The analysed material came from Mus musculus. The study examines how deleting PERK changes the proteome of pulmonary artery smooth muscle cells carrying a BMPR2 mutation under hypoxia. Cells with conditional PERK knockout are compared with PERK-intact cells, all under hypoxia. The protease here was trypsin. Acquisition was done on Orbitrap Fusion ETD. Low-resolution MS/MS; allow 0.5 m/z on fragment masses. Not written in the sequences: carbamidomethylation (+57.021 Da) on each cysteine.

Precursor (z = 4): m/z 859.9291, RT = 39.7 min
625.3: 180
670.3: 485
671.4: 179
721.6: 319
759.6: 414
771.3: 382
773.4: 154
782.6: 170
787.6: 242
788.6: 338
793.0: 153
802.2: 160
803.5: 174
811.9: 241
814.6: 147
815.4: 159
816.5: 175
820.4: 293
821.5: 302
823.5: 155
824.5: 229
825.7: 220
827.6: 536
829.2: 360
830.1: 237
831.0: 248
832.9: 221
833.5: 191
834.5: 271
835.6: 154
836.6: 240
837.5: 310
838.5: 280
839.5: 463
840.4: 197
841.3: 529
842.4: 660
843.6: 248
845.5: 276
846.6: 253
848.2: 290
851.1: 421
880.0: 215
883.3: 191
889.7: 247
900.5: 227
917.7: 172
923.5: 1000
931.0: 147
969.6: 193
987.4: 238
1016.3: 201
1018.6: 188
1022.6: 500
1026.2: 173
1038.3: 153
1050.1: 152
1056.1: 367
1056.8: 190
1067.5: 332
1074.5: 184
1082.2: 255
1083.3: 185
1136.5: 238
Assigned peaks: 670.3 = y6 | 771.3 = y7 | 900.5 = y8 | 987.4 = y9 | 1074.5 = y10 | 845.5 = y16++ | 1082.2 = b20++ | 759.6 = b21+++ | 788.6 = b22+++ | 923.5 = b26+++ | 1022.6 = b29+++ | 1056.1 = b30+++ | 671.4 = y6 isotope
First choice: LKVSWENPSPEKPSAPESAQLSSSETPEATPR
How sure: strong
Calculated monoisotopic mass: 3435.6794 Da | Cleavages seen: 10 of 31 | Protein: Pleckstrin homology domain-containing family O member 2 (Plekho2, Q8K124) | Location: 271-302 | Protein's organism: Mus musculus | Residues whose order the peaks leave open: L1-P16, E17-Q20, P27-A29, P31-R32